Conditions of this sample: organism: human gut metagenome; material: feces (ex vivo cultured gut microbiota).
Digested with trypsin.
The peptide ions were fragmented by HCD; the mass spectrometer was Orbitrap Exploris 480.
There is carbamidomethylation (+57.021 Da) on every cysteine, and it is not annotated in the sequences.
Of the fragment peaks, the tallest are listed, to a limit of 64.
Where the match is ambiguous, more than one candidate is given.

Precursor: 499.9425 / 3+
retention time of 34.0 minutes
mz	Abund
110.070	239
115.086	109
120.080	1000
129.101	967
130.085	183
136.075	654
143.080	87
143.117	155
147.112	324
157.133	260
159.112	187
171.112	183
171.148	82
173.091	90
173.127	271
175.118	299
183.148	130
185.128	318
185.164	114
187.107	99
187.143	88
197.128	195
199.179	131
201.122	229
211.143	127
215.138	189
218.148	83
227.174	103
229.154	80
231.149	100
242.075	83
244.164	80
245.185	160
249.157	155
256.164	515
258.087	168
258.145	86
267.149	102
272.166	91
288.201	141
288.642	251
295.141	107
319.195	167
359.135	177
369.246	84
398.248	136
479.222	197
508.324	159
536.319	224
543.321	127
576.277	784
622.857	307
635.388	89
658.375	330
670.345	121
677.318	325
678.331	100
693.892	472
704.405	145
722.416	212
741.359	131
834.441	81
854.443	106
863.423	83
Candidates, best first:
  KIFFVSVTPCTAK [near certain, 99%]
Theoretical neutral mass: 1496.8061 Da | Explained intensity: 41% | Bond coverage: 9 of 12 | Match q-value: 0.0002
Identified fragments: 147.112 = y1 +K | 218.148 = y2 +A | 319.195 = y3 +T | 479.222 = y4 +C | 576.277 = y5 +P | 288.642 = y5²⁺ | 677.318 = y6 +T | 863.423 = y8 +SV | 536.319 = b4 | 635.388 = b5 +V | 722.416 = b6 +S | 129.101 = y1-H2O | 130.085 = y1-NH3 | 201.122 = y2-NH3 | 704.405 = b6-H2O | 508.324 = a4 | 359.135 = internal-TPC | 120.080 = immonium F